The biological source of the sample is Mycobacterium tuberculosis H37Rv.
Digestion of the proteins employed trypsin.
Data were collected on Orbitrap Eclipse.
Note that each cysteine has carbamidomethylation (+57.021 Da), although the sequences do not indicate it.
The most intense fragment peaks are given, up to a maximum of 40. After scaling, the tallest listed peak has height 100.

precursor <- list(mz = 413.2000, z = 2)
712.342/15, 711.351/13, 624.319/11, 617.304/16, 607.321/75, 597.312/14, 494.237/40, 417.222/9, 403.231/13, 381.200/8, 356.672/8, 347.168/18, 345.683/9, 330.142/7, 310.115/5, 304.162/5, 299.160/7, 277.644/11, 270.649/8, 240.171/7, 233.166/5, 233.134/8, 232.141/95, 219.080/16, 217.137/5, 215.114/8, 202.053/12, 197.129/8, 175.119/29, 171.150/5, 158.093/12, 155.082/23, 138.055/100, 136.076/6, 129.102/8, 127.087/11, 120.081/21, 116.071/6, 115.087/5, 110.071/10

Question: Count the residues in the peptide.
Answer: The peptide has 7 residues.

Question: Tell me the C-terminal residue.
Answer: Arginine (R).

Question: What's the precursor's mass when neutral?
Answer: Mass (neutral) 824.385 Da, computed as (m/z − 1.00728) × 2.

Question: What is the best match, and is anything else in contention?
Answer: {"AM[+15.9949]LFDGR": "99%"}

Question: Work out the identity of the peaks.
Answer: 232.141 is y2, 607.321 is y5, 494.237 is y4, 175.119 is y1, 155.082 is b2-CH4SO, 120.081 is imm F, 347.168 is y3, 219.080 is b2, 158.093 is y1-NH3, 215.114 is y2-NH3, 381.200 is parent-CH4SO 2+, 330.142 is y3-NH3, 304.162 is y5 2+

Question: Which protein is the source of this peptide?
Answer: DNA-directed RNA polymerase subunit beta (rpoB, P9WGY9), residues 1008 to 1014.

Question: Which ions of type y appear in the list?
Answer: y1, y2, y3, y4 and y5.